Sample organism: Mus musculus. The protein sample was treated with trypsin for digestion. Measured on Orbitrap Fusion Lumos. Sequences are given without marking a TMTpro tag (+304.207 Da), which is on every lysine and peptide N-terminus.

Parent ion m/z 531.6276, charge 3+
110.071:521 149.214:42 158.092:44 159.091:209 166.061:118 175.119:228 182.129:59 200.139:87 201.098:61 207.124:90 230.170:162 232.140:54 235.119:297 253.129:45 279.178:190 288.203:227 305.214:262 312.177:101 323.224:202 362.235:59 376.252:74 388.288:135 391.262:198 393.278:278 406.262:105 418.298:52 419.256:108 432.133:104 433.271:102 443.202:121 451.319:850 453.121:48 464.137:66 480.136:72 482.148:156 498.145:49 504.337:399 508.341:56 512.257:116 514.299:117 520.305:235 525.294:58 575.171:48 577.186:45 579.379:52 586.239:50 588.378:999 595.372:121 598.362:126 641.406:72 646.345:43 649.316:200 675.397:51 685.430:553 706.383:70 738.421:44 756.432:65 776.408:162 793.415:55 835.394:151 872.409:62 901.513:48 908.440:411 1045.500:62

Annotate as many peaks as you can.
y1 (451.319); y2 (588.378); y3 (685.430); b1 (406.262); b2 (520.305); b3 (706.383); b4 (793.415); b5 (908.440); imm H (110.071); imm W (159.091); cleaved tag (305.214)

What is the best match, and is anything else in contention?
TNWSDPHK (99%)

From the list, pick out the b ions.
b1, b2, b3, b4 and b5.

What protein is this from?
L-xylulose reductase (Dcxr, Q91X52), residues 189 to 196.